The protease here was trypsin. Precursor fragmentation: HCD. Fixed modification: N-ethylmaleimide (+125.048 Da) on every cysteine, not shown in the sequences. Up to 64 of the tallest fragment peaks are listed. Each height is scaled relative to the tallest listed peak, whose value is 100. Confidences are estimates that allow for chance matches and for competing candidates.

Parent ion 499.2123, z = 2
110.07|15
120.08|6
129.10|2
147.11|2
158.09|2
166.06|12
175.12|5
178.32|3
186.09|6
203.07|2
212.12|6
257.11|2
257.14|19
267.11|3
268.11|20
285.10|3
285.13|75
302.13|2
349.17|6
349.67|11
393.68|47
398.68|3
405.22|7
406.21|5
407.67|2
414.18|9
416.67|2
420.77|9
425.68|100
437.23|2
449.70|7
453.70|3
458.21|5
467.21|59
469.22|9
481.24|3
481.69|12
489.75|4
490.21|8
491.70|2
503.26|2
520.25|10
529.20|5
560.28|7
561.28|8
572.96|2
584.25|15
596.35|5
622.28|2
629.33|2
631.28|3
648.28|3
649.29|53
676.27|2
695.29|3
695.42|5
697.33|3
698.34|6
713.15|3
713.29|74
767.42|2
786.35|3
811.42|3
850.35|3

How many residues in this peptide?
7 residues in total.

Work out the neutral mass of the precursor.
996.410 Da = 2 × (m/z − 1.00728).

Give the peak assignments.
110.07: imm(H)
120.08: imm(F)
158.09: y1-NH3
175.12: y1
257.14: a2
267.11: HE internal
285.13: b2
393.68: y6-CH4SO(2+)
405.22: y3-CH4SO
414.18: b3
416.67: y6-H2O(2+)
425.68: y6(2+)
467.21: precursor-CH4SO(2+)
469.22: y3
520.25: y4-CH4SO
529.20: b4
584.25: y4
648.28: a5
649.29: y5-CH4SO
676.27: b5
695.29: y5-H2O
713.29: y5
786.35: y6-CH4SO
850.35: y6

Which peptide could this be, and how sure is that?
{"FHEDFM(+15.99)R": "99%"}

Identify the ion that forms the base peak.
The m/z 425.68 peak is y6(2+), meaning the last 6 residues (HEDFMR), charge 2+.

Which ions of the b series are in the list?
b2, b3, b4 and b5.

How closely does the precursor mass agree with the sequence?
Error in ppm: -2.3 (calculated m/z 499.2135).

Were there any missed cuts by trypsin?
None present.